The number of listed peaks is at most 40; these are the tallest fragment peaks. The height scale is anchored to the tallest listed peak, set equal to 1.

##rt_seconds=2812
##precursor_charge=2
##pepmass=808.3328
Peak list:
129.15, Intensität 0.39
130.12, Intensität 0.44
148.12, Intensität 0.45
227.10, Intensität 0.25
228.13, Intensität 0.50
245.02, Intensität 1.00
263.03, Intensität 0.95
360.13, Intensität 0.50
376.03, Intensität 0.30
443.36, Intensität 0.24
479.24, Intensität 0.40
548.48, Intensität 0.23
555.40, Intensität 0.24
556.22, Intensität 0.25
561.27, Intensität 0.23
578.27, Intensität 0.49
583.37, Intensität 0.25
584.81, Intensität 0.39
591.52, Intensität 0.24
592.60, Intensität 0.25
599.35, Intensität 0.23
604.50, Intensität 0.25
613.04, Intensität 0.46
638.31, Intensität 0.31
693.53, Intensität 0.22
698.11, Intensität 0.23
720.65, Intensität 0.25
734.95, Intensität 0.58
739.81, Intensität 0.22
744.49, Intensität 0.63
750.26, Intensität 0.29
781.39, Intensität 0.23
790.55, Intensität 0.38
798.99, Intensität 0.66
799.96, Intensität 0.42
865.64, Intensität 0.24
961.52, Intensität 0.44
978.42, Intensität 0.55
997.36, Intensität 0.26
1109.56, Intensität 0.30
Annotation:
* 148.12 = y1
* 228.13 = b2
* 263.03 = y2
* 479.24 = b5
* 555.40 = b11++
* 561.27 = b6-NH3
* 578.27 = b6
* 613.04 = b12++
* 638.31 = y5
* 693.53 = b7
* 734.95 = b14++
* 750.26 = b8
* 798.99 = p-H2O++
* 978.42 = b10
* 1109.56 = b11
Top hit: INGGHVN(+0.98)GLDMDEDE
Assignment confidence: 98%
Mods: deamidation on N7
Chemical formula: C64H98N18O29S
Matched intensity: 44%
Cleavages seen: 10 of 14
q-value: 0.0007
Protein match: Integration host factor subunit alpha (ihfA, A9W4E5)
Location: 94-108
Species: Methylorubrum extorquens
Order taken from the database: I1-N2, G3-H5, L9-D10

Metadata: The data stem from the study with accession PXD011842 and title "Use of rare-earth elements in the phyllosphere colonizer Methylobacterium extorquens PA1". Species: Methylorubrum extorquens PA1. Recorded for this sample: strain: PA1; material: bacterial cells. Protease for the digest: trypsin. Instrument: Orbitrap Fusion (fragmentation by HCD). The fragment scans are low resolution (about ±0.5 m/z).